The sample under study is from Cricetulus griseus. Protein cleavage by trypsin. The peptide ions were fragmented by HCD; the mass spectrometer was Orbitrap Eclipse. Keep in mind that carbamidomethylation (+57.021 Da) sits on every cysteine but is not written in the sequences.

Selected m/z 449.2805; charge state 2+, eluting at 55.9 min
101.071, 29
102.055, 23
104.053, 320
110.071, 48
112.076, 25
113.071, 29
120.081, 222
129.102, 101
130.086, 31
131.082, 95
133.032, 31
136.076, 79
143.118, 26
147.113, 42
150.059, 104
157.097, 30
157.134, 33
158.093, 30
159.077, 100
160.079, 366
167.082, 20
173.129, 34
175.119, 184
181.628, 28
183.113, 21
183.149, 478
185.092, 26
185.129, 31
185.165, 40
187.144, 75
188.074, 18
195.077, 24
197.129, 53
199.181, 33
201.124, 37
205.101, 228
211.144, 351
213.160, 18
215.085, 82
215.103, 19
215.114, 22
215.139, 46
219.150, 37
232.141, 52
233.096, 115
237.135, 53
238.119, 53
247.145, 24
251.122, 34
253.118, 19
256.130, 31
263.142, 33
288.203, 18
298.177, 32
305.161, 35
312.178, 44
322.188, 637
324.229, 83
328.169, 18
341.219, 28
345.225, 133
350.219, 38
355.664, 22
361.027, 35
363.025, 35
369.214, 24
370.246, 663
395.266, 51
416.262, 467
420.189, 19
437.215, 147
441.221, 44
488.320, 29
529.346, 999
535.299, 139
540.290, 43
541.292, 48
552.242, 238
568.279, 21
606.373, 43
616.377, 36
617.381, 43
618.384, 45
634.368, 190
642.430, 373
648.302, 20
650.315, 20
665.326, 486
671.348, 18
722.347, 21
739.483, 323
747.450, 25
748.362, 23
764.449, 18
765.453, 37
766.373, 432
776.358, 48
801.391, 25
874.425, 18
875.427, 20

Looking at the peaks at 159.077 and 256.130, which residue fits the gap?
The step is 97.053; proline (P) has residue mass 97.053 and matches it.

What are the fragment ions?
y1+ at 175.119, y2+ at 232.141, y3+ at 345.225, y4+ at 416.262, y5+ at 529.346, y6+ at 642.430, y7+ at 739.483, y7++ at 370.246, b2+ at 159.077, b3+ at 256.130, b4+ at 369.214, y1-NH3+ at 158.093, y2-NH3+ at 215.114, b3-H2O+ at 238.119, a2+ at 131.082, a4+ at 341.219, internal SPL at 298.177, internal PLL at 324.229, internal PLLA at 395.266

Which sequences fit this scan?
{"ASPLLAIGR": "high, 99%"}

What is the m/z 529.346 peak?
The annotation at m/z 529.346 is y5+, which stands for the last 5 residues (LAIGR), charge 1+.

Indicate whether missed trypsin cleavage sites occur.
No missed sites.

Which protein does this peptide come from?
Protein FAM207A isoform X2 (Slx9, A0A8C2MAX8), residues 196 to 204 (shared; other genes: 1).